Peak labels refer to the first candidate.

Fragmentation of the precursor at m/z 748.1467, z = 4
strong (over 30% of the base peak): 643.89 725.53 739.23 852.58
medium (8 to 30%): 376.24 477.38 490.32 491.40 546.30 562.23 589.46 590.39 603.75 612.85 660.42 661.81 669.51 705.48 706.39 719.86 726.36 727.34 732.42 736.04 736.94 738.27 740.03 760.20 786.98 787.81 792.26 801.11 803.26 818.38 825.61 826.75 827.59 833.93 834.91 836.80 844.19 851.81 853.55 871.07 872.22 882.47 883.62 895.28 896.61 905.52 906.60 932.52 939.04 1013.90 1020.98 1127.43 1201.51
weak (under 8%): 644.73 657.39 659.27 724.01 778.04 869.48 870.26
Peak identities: y1 = 376.24, y2 = 490.32, y2 isotope = 491.40, y3 = 589.46, b9(2+) = 643.89, b4 = 659.27, y16(3+) = 778.04, y11(2+) = 852.58, b11(2+) = 871.07, b14(2+) = 1013.90
Top candidate: [TMT6plex]-QATEGPC[Nethylmaleimide]NMPK[TMT6plex]PGMLDFVNK[TMT6plex]
Probability correct: 0.99
Other contenders: none
Theoretical neutral mass: 2988.5480 Da
Error: +3.2 ppm
Matched intensity: 19%
Taxon: Mus musculus
Stretches of unproven order: Q1-E4, G5-M9, P10-K11, P12-M14, L15-F17

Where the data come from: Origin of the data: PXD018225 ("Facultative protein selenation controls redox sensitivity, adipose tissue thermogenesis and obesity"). The sample comes from Mus musculus. The protease used was trypsin. For these measurements the instrument was LTQ Orbitrap Velos and fragmentation was done by CID. Fragment tolerance: 0.5 m/z.